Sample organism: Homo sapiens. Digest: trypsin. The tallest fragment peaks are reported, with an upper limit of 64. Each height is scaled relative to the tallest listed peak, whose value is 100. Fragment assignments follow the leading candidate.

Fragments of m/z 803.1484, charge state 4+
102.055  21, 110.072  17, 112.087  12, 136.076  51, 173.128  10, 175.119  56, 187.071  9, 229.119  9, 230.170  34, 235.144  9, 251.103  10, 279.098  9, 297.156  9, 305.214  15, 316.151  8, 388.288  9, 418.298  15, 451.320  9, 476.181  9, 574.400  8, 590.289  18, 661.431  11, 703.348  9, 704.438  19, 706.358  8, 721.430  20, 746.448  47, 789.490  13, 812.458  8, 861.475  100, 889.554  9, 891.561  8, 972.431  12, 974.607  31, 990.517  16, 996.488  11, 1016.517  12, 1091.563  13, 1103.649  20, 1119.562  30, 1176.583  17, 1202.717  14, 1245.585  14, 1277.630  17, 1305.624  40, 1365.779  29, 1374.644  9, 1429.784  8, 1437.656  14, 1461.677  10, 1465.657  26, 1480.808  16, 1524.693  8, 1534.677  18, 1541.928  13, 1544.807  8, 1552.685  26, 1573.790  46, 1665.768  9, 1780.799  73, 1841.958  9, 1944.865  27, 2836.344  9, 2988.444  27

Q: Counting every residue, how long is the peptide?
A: Peptide length = 22 residues.

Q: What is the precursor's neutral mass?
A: 3208.564 Da = 4 × (m/z − 1.00728).

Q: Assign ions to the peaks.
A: 861.475 (b5), 1780.799 (b13), 175.119 (y1), 136.076 (Y immonium), 746.448 (b4), 1305.624 (b9), 974.607 (y6-64), 1119.562 (b7), 1365.779 (y9-64), 1465.657 (b10), 1552.685 (b11), 102.055 (E immonium), 1103.649 (y7-64), 704.438 (y3-17), 1534.677 (b11-18), 1277.630 (a9), 1176.583 (b8), 1480.808 (y10-64), 990.517 (b6), 305.214 (cleaved tag), 418.298 (b1), 1202.717 (y8-64), 1437.656 (a10), 1091.563 (a7), 972.431 (b14^2), 112.087 (R-17 immonium), 251.103 (internal DY-28), 187.071 (internal EG), 279.098 (internal DY), 1665.768 (b12), 229.119 (internal ID), 476.181 (internal C[Carbamidomethyl]SID), 1524.693 (a11), 316.151 (internal SID), 891.561 (y5), 1429.784 (y9), 574.400 (b2), 1544.807 (y10)

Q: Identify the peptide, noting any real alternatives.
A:
- [TMTpro]-LRGDDEEGEC[Carbamidomethyl]SIDYVEM[Oxidation]AVNK[TMTpro]R | very strong, 99%

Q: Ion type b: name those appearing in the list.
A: b1, b2, b4, b5, b6, b7, b8, b9, b10, b11, b12, b13 and b14.